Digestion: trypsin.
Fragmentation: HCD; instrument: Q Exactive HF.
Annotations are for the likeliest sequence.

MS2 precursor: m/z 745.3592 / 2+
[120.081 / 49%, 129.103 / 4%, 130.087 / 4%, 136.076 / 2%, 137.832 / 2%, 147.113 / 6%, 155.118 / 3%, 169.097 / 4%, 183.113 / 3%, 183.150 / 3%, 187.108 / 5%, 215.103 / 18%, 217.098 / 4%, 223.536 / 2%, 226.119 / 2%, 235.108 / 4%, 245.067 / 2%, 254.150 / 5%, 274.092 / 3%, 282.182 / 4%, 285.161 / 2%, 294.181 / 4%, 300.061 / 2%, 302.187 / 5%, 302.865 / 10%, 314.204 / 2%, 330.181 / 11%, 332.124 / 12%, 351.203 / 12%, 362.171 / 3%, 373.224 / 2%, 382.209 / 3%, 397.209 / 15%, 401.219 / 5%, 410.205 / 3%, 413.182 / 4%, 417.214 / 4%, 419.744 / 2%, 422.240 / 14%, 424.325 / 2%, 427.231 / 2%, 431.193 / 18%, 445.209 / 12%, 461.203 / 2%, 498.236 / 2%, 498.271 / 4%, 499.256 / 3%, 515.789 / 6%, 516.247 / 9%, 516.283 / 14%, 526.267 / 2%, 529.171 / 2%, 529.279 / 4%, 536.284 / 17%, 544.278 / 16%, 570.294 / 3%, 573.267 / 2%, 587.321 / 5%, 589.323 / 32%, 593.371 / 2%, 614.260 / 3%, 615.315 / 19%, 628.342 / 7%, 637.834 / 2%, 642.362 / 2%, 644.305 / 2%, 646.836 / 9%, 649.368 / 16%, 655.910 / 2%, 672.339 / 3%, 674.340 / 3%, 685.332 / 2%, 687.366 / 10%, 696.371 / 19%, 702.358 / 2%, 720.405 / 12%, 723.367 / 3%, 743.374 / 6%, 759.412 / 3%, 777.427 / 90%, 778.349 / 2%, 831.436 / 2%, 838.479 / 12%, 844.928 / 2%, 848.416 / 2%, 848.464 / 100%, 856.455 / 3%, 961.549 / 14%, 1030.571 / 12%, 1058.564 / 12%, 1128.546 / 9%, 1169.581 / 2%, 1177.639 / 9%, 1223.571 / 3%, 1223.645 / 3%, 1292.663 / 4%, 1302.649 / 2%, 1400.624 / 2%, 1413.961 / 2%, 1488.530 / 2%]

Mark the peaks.
147.113,y1 +K
294.181,y2 +F
351.203,y3 +G
422.240,y4 +A
536.284,y5 +N
649.368,y6 +L
720.405,y7 +A
777.427,y8 +G
848.464,y9 +A
961.549,y10 +L
1128.546,y11 +S(ph)
215.103,b2 +VD
362.171,b3 +F
529.171,b4 +S(ph)
129.103,y1-H2O
130.087,y1-NH3
831.436,y9-NH3
1030.571,y11-H3PO4
515.789,y11-H3PO4++
1177.639,y12-H3PO4
589.323,y12-H3PO4++
1292.663,y13-H3PO4
646.836,y13-H3PO4++
431.193,b4-H3PO4
544.278,b5-H3PO4
615.315,b6-H3PO4
672.339,b7-H3PO4
743.374,b8-H3PO4
856.455,b9-H3PO4
187.108,a2
696.371,parent-H3PO4++
120.081,imm. F

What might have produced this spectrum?
VDFS(ph)LAGALNAGFK, probability 0.99

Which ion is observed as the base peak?
The identity of the m/z 848.464 peak is y9: the last 9 residues (AGALNAGFK), charge 1+.

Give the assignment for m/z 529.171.
Ion b4 is the peak at m/z 529.171: the first 4 residues (VDFS), charge 1+.